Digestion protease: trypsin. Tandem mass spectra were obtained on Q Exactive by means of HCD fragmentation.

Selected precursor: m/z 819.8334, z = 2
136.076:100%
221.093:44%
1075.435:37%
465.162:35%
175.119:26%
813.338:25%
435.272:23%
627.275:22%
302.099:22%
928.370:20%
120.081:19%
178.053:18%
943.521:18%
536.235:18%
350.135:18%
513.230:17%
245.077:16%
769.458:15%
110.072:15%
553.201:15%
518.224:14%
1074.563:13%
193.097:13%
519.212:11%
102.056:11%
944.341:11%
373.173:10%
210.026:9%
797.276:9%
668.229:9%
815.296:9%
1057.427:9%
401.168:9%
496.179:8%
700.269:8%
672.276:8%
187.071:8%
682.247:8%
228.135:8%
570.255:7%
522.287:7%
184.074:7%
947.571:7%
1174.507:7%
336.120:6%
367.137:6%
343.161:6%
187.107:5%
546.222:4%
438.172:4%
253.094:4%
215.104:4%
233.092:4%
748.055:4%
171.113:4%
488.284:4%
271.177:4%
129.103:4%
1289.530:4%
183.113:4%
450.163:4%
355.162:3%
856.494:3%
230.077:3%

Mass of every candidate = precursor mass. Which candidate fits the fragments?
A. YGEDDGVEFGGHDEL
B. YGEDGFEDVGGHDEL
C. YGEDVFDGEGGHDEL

C - YGEDVFDGEGGHDEL.

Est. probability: 99%
Labelled peaks:
  136.076 Y immonium
  221.093 b2
  1075.435 y10
  465.162 b4
  813.338 y8
  627.275 y6
  302.099 int(GED)
  928.370 y9
  120.081 F immonium
  350.135 b3
  513.230 y4
  245.077 int(ED)
  110.072 H immonium
  193.097 a2
  102.056 E immonium
  1057.427 y10-H2O
  401.168 int(GEDV)
  187.071 int(GE)
  570.255 y5
  1174.507 y11
  367.137 int(GGHD)
  187.107 int(DV-CO)
  546.222 b5-H2O
  253.094 int(HD)
  215.104 int(DV)
  1289.530 y12